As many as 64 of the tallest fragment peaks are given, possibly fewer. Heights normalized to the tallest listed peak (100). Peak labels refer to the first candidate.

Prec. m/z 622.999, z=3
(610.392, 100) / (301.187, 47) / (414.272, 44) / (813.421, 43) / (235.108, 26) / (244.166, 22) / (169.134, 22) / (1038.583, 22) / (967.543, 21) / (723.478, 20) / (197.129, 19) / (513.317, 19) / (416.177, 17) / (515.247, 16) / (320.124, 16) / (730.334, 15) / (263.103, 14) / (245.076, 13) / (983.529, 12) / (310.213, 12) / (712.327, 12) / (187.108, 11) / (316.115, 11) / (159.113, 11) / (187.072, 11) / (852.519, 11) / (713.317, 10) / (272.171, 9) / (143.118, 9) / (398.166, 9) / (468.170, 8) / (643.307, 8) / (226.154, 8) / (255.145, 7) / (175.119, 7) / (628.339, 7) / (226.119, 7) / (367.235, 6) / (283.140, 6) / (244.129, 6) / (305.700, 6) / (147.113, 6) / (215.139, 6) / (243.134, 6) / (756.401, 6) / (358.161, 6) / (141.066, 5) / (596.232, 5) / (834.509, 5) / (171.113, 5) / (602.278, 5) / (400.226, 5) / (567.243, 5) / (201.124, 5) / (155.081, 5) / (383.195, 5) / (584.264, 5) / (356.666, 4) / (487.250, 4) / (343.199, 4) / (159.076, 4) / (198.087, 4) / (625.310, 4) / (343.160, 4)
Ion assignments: y1 +K 147.113 | y2 +P 244.166 | y3 +G 301.187 | y4 +L 414.272 | y6 +PV 610.392 | y6(2+) 305.700 | y7 +L 723.478 | y8 +E 852.519 | y9 +D 967.543 | y10 +A 1038.583 | b4 416.177 | b5 +V 515.247 | b6 +Q 643.307 | b7 +S 730.334 | y2-H2O 226.154 | y8-H2O 834.509 | b3-H2O 283.140 | b4-H2O 398.166 | b7-H2O 712.327 | b7-NH3 713.317 | b7-H2O(2+) 356.666 | a5 487.250 | int VA-CO 143.118 | int GP 155.081 | int AD-CO 159.076 | int SV-CO 159.113 | int PV-CO 169.134 | int VA 171.113 | int AD 187.072 | int SV 187.108 | int PV 197.129 | int EL-CO 215.139 | int EL 243.134 | int DK 244.129 | int DE 245.076 | int LPV 310.213 | int ADE 316.115 | int DVQ 343.160 | int KDV 343.199 | int DEL 358.161 | int PVLG 367.235
Peptide: GDKDVQSVADELPVLGPK
Confidence in the match: 0.99
Modified residues: none | Monoisotopic mass: 1865.9735 Da | Backbone bonds with an ion: 13 of 17 | Protein: Tryptophan synthase (MMYC01_201507, A0A175WEK8) | Protein positions: 688-705 | Protein's organism: Madurella mycetomatis | Precursor neutral mass: 1865.975 Da

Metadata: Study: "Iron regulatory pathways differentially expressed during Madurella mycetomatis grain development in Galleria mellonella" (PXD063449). Sample source (organism): Madurella mycetomatis. Recorded for this sample: strain: MM55; material: mycelia; treatment: iron limitation; time: 7 days; medium: iron-deplete yeast nitrogen base with glucose and glutamine, pH 6.5; extract: SDS lysate, FASP tryptic digest. The peptides result from digestion with trypsin. The spectra come from Q Exactive, and fragmentation was by HCD.